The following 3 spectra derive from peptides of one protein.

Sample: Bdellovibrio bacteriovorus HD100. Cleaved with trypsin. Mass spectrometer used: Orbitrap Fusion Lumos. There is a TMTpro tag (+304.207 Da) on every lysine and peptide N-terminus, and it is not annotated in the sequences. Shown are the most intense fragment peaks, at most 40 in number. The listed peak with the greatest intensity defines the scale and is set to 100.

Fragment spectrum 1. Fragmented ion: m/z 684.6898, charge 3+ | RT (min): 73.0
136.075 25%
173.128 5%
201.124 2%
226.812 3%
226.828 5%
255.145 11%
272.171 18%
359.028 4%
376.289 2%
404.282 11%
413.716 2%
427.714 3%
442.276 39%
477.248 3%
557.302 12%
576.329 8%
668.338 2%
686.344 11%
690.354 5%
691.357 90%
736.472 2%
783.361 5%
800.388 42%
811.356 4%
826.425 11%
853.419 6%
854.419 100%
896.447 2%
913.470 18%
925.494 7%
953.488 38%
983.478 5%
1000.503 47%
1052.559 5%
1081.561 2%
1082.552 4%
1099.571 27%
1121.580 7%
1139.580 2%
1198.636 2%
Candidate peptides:
1) VGDDYVVSLNEDGLPR - almost certain, 99%
Peaks accounted for:
ion	m/z
y2+	272.171
y4+	442.276
y5+	557.302
y6+	686.344
y7+	800.388
y8+	913.470
y9+	1000.503
y10+	1099.571
y11+	1198.636
b1+	404.282
b3+	576.329
b4+	691.357
b5+	854.419
b6+	953.488
b7+	1052.559
b8+	1139.580
y2-NH3+	255.145
y6-H2O+	668.338
y7-NH3+	783.361
y8-NH3+	896.447
y9-NH3+	983.478
y10-H2O+	1081.561
y10-NH3+	1082.552
b8-H2O+	1121.580
a1+	376.289
a5+	826.425
a6+	925.494
internal SL-CO	173.128
internal SL	201.124
imm Y	136.075

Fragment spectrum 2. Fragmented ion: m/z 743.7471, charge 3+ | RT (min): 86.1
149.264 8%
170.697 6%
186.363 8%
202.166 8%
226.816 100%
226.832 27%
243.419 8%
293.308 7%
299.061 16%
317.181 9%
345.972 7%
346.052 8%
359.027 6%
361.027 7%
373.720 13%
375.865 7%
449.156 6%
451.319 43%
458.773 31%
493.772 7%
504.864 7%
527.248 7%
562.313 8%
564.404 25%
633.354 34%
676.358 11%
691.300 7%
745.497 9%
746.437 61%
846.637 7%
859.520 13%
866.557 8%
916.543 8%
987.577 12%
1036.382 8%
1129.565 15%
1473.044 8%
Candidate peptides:
1) AADALIGAIDDDGYIK - almost certain, 99%
Peaks accounted for:
ion	m/z
y1+	451.319
y2+	564.404
y7+	1129.565
b3+	562.313
b4+	633.354
b5+	746.437
b6+	859.520
b7+	916.543
b8+	987.577

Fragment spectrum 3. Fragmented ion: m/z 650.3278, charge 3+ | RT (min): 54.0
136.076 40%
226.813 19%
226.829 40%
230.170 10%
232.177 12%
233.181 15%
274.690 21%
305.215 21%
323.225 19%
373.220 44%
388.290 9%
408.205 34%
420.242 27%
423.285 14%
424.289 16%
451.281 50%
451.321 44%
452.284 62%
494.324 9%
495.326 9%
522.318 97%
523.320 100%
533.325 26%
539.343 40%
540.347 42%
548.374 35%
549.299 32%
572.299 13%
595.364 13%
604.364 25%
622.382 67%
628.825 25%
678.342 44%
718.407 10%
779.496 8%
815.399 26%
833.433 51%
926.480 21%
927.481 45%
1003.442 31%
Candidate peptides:
1) DIANDIGMHESTVSR - almost certain, 99%
Peaks accounted for:
ion	m/z
y5+	549.299
y6+	678.342
y7+	815.399
y7++	408.205
b1+	420.242
b2+	533.325
b3+	604.364
b4+	718.407
b5+	833.433
whole tag	305.215

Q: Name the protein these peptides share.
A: RNA polymerase sigma-54 factor (rpoN, Q6MPK9).

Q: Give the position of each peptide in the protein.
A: AADALIGAIDDDGYIK (145-160), VGDDYVVSLNEDGLPR (280-295), DIANDIGMHESTVSR (370-384).

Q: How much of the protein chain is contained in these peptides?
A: The peptides include 47 of the 478 residues of the protein (10%).